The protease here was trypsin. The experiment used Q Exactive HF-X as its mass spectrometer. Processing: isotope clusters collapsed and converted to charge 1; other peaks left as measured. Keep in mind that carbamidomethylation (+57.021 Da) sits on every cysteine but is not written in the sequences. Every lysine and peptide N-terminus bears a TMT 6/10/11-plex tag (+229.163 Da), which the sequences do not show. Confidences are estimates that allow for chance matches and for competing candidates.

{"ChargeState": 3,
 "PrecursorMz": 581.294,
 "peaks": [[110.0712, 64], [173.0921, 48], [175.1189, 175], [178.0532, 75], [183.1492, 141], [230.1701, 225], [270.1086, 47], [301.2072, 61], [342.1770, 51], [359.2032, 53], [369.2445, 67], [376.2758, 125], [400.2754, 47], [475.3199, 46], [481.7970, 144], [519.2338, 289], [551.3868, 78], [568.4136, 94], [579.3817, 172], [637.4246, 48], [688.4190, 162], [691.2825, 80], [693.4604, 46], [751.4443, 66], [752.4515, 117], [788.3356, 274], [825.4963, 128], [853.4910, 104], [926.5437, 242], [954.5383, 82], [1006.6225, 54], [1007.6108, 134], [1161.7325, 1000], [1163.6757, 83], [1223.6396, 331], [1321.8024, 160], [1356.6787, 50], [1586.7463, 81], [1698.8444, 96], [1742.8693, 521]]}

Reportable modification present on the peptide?
None to report.

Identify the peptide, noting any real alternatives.
1) RPLPCTPGDCPSR 0.99

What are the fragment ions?
- y1, 175.1189
- y3, 359.2032
- y4, 519.2338
- y6, 691.2825
- y7, 788.3356
- b4, 693.4604
- b5, 853.4910
- b6, 954.5383
- b9, 1223.6396
- y3-NH3, 342.1770
- b3-NH3, 579.3817
- a3, 568.4136
- a5, 825.4963
- a6, 926.5437
- internal PGD, 270.1086
- whole tag, 230.1701